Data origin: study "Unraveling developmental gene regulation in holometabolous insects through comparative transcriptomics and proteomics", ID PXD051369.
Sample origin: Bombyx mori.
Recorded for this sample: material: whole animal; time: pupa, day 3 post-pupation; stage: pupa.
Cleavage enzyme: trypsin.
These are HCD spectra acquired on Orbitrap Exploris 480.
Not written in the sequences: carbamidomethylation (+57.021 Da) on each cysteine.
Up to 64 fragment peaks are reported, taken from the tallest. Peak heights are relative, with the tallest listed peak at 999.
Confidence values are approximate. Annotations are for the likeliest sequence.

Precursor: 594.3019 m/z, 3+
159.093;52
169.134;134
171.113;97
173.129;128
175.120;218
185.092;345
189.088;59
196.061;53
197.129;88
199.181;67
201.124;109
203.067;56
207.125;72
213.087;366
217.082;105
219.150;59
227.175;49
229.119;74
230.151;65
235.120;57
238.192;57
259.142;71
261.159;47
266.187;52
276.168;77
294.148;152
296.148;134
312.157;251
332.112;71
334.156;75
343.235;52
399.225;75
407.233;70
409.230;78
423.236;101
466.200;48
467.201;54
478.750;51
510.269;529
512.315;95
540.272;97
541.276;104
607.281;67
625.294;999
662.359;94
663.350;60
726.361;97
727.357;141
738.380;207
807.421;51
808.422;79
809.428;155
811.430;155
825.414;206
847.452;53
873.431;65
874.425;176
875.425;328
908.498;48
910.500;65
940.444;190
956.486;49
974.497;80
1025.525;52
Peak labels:
175.120,y1
259.142,y2-NH3
266.187,b2-H2O
276.168,y2
332.112,internal-SED
399.225,b3
423.236,y3
478.750,b8²⁺
510.269,y4
512.315,b4
607.281,y5-H2O
625.294,y5
738.380,y6
825.414,y7
940.444,y8
956.486,b8
1025.525,b9-H2O
Possible identities:
  [Acetyl]-IKDLLSEDSLDSFTR (0.85)
Mass error: -2.9 ppm; Share of listed intensity explained: 39%; Cleavages seen: 10 of 14; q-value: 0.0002; Observed mass: 1779.884 Da; Residues whose order the peaks leave open: I1-D3, L5-E7